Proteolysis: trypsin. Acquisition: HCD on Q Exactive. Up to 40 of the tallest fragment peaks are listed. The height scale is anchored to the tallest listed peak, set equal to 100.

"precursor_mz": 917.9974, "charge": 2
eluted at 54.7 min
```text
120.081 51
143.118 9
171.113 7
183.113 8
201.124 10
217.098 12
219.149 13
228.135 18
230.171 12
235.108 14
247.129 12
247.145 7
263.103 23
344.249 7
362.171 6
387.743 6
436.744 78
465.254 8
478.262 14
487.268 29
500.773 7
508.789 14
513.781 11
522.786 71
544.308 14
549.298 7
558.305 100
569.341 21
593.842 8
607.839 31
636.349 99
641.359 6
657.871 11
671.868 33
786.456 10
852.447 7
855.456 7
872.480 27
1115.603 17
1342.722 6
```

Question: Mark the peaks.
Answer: 120.081 is imm. F | 143.118 is internal AV-CO | 171.113 is internal AV | 219.149 is internal VF-CO | 228.135 is internal AVG | 230.171 is intact tag | 235.108 is internal FD-CO | 247.129 is y2 | 247.145 is internal VF | 263.103 is internal FD | 362.171 is internal VFD | 478.262 is b8-H2O(2+) | 487.268 is b8(2+) | 513.781 is b9-H2O(2+) | 522.786 is b9(2+) | 549.298 is b10-H2O(2+) | 558.305 is b10(2+) | 607.839 is b11(2+) | 636.349 is b12(2+) | 641.359 is b5-NH3 | 671.868 is b13(2+) | 852.447 is b16(2+) | 855.456 is b7-NH3 | 872.480 is b7 | 1115.603 is b10 | 1342.722 is b13

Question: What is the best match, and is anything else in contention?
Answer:
- (tmt)-RGTGGVDTAAVGAVFDI | almost certain, 99%

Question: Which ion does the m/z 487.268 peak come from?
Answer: m/z 487.268 corresponds to b8(2+), i.e. the first 8 residues (RGTGGVDT), charge 2+.

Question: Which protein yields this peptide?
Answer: Creatine kinase M-type (Ckm, P07310), residues 320 to 336.

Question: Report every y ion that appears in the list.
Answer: y2.

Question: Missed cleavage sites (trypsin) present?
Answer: 1 skipped, after R1.